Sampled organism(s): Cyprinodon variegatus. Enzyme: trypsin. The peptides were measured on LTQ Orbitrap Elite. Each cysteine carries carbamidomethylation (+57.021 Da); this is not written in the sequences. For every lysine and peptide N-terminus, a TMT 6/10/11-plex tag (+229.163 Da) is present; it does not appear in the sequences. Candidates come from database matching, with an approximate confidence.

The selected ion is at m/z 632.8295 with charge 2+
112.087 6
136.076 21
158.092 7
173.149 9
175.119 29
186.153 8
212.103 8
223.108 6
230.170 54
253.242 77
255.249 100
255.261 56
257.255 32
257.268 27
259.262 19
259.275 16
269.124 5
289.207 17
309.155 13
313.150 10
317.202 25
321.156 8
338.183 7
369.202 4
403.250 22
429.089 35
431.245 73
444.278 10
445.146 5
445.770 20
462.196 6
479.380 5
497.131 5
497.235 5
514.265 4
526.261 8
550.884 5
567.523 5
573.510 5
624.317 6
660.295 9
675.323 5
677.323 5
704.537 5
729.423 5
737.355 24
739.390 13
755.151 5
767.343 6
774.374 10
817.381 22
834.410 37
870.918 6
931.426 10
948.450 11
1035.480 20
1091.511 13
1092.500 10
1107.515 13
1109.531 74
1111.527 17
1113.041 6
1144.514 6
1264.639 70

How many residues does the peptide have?
Length: 9 residues.

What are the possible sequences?
SNPPNTSYR
Confidence: 0.99

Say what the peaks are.
y1+ at 175.119 | y2+ at 338.183 | y4+ at 526.261 | y6+ at 737.355 | y7+ at 834.410 | y8+ at 948.450 | b1+ at 317.202 | b2+ at 431.245 | b5+ at 739.390 | y1-NH3+ at 158.092 | y2-NH3+ at 321.156 | y7-NH3+ at 817.381 | y8-NH3+ at 931.426 | a1+ at 289.207 | a2+ at 403.250 | precursor-NH3++ at 624.317 | precursor+ at 1264.639 | internal NPP at 309.155 | internal PNT at 313.150 | internal PPNTS at 497.235 | internal PPNTSY at 660.295 | R-NH3 immonium at 112.087 | Y immonium at 136.076 | cleaved tag at 230.170

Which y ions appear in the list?
y1, y2, y4, y6, y7 and y8.

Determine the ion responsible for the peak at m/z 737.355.
The peak at m/z 737.355 is y6+: the last 6 residues (PNTSYR), charge 1+.

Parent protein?
Si:ch211-93g23.2 (A0A3Q2GIB9), residues 82 to 90; number of other genes with the same peptide: 1.